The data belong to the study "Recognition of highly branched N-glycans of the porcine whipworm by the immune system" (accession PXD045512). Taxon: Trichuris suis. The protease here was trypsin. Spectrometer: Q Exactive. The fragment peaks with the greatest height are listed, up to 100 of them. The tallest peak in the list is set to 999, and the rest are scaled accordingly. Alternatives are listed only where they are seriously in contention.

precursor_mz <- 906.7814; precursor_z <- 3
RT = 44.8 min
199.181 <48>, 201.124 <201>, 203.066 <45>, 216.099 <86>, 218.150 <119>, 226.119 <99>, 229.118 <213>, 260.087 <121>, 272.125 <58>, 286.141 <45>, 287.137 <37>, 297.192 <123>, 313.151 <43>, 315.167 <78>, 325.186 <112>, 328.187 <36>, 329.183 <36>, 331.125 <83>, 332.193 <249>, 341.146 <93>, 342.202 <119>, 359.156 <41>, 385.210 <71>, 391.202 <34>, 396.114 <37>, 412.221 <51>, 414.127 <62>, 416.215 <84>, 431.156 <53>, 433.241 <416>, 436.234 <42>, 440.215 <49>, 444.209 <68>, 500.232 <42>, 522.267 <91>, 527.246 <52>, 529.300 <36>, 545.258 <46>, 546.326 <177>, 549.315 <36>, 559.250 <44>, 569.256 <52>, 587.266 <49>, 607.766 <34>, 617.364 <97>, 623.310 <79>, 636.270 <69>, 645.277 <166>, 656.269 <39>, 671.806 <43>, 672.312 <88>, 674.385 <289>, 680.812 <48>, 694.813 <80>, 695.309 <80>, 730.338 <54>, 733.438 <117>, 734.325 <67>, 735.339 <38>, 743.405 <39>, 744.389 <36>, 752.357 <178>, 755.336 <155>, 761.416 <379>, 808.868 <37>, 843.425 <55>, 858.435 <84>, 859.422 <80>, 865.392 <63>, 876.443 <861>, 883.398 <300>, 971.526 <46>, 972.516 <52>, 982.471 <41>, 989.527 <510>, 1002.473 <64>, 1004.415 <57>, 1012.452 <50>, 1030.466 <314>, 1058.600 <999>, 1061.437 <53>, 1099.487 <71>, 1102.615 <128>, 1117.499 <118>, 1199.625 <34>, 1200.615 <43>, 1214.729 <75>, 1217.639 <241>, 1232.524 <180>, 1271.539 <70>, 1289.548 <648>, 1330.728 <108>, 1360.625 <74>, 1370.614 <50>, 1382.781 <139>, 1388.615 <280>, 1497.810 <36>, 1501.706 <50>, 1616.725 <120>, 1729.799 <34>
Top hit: DLGVHTEMFSDGVLDLIDSGALTNAK (confidence 99%)
Formula: C117H188N30O42S; Theoretical neutral mass: 2717.3218 Da; Precursor error: +0.2 ppm; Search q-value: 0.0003; Protein match: Uncharacterized protein (M513_01126, A0A085MKZ7); Location: 264-289; Taxon: Trichuris suis; Residues whose order the peaks leave open: D1-L2, A25-K26
Ions assigned: 201.124: a2, 203.066: int(SD), 216.099: int(TN), 218.150: y2, 229.118: b2, 260.087: int(SDG), 272.125: int(DGV), 286.141: b3, 287.137: int(TNA), 315.167: y3-NH3, 328.187: int(VLD), 329.183: y7-NH3++, 331.125: int(DSGA), 332.193: y3, 342.202: int(LDL), 359.156: int(SDGV), 385.210: b4, 416.215: y4-NH3, 433.241: y4, 522.267: b5, 529.300: y5-NH3, 546.326: y5, 559.250: b10++, 607.766: b11-H2O++, 617.364: y6, 623.310: b6, 636.270: b12-H2O++, 645.277: b12++, 674.385: y7, 694.813: b13++, 695.309: b13++ M+1, 743.405: y8-H2O, 744.389: y8-NH3, 752.357: b7, 761.416: y8, 808.868: b15++, 858.435: y9-H2O, 859.422: y9-NH3, 876.443: y9, 883.398: b8, 989.527: y10, 1002.473: a9, 1012.452: b9-H2O, 1030.466: b9, 1099.487: b10-H2O, 1102.615: y11, 1117.499: b10, 1199.625: y12-H2O, 1200.615: y12-NH3, 1217.639: y12, 1232.524: b11, 1271.539: b12-H2O, 1289.548: b12, 1330.728: y13, 1360.625: a13, 1370.614: b13-H2O, 1388.615: b13, 1501.706: b14, 1616.725: b15, 1729.799: b16
Likely interfering peptide: WEDPAGVPIDAIIFGGR, 2+, precursor 906.97. Ions: 431.156: b3, 436.234: y4, 549.315: y5, 656.269: b6, 733.438: y7, 755.336: b7, 1058.600: y10, 1382.781: y14, 1497.810: y15